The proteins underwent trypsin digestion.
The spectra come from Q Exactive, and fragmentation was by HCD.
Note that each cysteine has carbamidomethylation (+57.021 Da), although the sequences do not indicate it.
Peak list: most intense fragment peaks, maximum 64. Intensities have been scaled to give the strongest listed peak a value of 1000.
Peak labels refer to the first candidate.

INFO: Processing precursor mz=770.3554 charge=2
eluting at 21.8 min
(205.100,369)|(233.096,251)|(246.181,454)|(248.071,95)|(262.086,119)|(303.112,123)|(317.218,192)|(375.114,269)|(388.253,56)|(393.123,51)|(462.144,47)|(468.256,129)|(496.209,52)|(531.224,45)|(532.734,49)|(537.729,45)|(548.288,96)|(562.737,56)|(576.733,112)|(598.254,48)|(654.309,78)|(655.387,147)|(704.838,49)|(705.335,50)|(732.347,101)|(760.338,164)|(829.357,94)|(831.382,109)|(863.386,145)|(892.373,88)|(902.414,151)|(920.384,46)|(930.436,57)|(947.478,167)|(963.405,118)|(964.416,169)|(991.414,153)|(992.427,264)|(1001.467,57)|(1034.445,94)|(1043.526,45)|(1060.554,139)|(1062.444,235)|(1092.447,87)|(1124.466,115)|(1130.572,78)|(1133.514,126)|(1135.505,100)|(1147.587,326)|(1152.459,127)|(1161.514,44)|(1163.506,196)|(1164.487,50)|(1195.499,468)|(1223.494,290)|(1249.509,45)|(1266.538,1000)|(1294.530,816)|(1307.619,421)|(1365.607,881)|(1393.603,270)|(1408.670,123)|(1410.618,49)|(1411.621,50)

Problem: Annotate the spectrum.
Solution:
- y2+ +VK, 246.181
- y3+ +A, 317.218
- y4+ +A, 388.253
- y5+ +C, 548.288
- y8+ +NRE, 947.478
- y9+ +L, 1060.554
- y10+ +S, 1147.587
- y11+ +C, 1307.619
- y11++, 654.309
- y12+ +T, 1408.670
- y12++, 704.838
- b2+ +MT, 233.096
- b3+ +C, 393.123
- b7+, 863.386
- b8+ +E, 992.427
- b9+ +C, 1152.459
- b9++, 576.733
- b10+ +A, 1223.494
- b11+ +A, 1294.530
- b12+ +V, 1393.603
- y9-NH3+, 1043.526
- b3-H2O+, 375.114
- b4-H2O+, 462.144
- a2+, 205.100
- a9+, 1124.466
- a10+, 1195.499
- a11+, 1266.538
- a12+, 1365.607
- int. CS, 248.071
- int. TC, 262.086
- int. CAA, 303.112
- y12++ isotope, 705.335

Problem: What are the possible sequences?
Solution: MTCSLNRECAAVK
Match probability: 99%

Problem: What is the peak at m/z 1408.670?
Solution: The signal at m/z 1408.670 corresponds to y12+, namely the last 12 residues (TCSLNRECAAVK), charge 1+.